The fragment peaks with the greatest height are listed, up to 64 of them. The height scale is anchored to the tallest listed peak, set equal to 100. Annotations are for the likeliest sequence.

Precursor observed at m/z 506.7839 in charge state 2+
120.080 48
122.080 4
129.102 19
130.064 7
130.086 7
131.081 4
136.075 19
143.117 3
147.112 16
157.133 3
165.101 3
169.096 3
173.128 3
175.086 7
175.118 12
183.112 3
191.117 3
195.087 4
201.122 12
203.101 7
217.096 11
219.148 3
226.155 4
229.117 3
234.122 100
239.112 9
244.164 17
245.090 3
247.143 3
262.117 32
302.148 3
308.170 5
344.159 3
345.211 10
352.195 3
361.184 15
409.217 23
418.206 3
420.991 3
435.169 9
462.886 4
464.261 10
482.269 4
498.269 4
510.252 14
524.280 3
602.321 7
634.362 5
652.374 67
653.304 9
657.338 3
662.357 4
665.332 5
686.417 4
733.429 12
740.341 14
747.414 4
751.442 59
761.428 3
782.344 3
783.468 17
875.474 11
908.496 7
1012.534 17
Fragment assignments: 120.080 F immonium | 129.102 y1-H2O | 130.086 y1-NH3 | 147.112 y1 | 219.148 internal-FV-CO | 226.155 y2-H2O | 234.122 a2 | 239.112 internal-HT | 244.164 y2 | 245.090 b2-NH3 | 247.143 internal-FV | 262.117 b2 | 308.170 internal-GIH | 344.159 b3-NH3 | 345.211 y3 | 352.195 internal-IHT | 361.184 b3 | 409.217 internal-GIHT | 418.206 b4 | 464.261 y4-H2O | 482.269 y4 | 498.269 precursor-NH3(2+) | 634.362 y6-H2O | 652.374 y6 | 733.429 y7-H2O | 751.442 y7
Proposed sequence: NFVGIHTPK [0.99]
Mods: none; Chemical formula: C47H73N13O12; Calculated mass: 1011.5502 Da; Error: +3.0 ppm; Explained intensity: 65%; Precursor neutral mass: 1011.553 Da; Order not shown by the fragments: N1-F2

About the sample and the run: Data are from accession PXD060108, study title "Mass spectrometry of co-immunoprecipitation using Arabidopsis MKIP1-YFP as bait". The sample was sourced from Arabidopsis thaliana. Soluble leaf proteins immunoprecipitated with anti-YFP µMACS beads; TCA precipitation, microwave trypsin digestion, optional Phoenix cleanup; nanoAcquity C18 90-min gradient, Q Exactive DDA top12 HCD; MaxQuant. Experimental condition: strain: Col-0; extract: anti-YFP co-immunoprecipitate. The protease used was trypsin. Which instrument? Q Exactive. Fragments with a clear isotope pattern were recalculated as singly charged ions.